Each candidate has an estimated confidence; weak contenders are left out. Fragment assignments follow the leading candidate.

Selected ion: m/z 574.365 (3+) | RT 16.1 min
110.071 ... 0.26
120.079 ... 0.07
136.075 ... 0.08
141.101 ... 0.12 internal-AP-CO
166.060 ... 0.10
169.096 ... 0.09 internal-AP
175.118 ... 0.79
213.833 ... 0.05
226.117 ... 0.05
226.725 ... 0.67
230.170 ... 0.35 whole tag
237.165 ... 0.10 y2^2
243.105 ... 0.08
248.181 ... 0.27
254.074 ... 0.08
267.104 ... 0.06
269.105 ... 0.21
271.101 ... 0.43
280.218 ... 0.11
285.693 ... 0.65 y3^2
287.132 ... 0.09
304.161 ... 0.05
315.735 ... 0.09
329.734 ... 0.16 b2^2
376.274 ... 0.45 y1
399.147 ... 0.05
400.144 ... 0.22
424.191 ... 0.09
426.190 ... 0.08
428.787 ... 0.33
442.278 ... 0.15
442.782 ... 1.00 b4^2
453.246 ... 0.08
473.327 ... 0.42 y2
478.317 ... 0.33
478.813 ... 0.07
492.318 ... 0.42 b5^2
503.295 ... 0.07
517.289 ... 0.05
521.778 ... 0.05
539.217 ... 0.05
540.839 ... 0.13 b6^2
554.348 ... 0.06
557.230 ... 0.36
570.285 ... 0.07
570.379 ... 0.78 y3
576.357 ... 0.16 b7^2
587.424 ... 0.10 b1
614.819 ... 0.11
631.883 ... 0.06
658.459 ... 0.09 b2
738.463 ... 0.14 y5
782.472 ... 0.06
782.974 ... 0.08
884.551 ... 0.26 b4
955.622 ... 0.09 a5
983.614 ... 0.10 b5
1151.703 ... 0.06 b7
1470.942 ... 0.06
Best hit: (+229.16)-K(+229.16)APEVPAPPK(+229.16) - secure, 99%
PTMs: a TMT 6/10/11-plex tag on the N-terminus, a TMT 6/10/11-plex tag on K1 and a TMT 6/10/11-plex tag on K10
Chemical formula: C72[13C]12H140N15[15N]3O19
Calculated monoisotopic mass: 1720.0856 Da
Matched intensity: 49%
Bonds covered: 8 of 9
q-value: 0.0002
Order taken from the database: P3-E4

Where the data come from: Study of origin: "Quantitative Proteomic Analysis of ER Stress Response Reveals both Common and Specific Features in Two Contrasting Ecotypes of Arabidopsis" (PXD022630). Species sampled: Arabidopsis thaliana. Recorded for this sample: material: whole seedlings. enzyme=trypsin. Precursors were fragmented using HCD; instrument: Q Exactive.